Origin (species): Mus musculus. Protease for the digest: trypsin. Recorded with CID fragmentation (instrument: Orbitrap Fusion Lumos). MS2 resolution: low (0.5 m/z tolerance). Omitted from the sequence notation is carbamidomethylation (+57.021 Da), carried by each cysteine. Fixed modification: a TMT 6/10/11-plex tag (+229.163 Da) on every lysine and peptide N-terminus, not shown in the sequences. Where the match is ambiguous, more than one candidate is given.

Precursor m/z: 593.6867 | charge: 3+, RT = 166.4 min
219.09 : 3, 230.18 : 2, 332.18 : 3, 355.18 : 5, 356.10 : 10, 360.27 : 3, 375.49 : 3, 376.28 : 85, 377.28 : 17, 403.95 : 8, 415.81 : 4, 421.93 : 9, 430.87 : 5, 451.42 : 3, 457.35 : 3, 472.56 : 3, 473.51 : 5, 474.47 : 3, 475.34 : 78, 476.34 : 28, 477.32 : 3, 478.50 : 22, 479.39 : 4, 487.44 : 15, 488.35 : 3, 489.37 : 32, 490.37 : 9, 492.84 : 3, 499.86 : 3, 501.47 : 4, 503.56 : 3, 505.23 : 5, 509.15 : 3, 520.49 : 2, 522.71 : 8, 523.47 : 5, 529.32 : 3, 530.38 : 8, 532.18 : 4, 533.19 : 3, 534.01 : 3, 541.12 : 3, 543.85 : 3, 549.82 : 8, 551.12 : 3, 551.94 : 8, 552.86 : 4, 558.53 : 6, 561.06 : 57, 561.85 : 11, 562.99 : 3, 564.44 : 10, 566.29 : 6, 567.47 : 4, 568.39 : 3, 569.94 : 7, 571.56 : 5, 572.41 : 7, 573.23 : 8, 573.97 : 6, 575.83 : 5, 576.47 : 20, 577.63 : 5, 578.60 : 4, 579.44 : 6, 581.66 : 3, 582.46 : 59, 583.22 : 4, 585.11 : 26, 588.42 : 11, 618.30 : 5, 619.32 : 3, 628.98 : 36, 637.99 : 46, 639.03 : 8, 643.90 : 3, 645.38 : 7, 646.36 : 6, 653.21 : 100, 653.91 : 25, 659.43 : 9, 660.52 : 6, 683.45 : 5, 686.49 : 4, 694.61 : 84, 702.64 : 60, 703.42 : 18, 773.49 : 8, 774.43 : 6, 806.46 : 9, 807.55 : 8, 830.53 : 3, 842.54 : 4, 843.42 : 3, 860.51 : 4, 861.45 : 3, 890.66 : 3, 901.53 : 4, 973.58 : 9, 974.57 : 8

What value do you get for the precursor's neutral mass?
(m/z − 1.00728) × 3 = 1778.038 Da.

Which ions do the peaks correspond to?
y1 at 376.28 | y2 at 475.34 | y3 at 588.42 | y4 at 659.43 | y5 at 806.46 | b4 at 645.38 | b5 at 773.49 | b6 at 860.51 | b7 at 973.58 | b7++ at 487.44 | b8++ at 561.06 | b10++ at 653.21 | b11++ at 702.64 | y2-H2O at 457.35 | b6-H2O++ at 421.93 | b7-H2O++ at 478.50 | b8-H2O++ at 551.94 | y1 13C at 377.28 | y2 13C at 476.34

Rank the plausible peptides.
SNTIQSIM(+15.99)AIVK
How sure: 0.99

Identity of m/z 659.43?
Assignment for m/z 659.43: y4, i.e. the last 4 residues (AIVK), charge 1+.

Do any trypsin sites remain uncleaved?
Zero.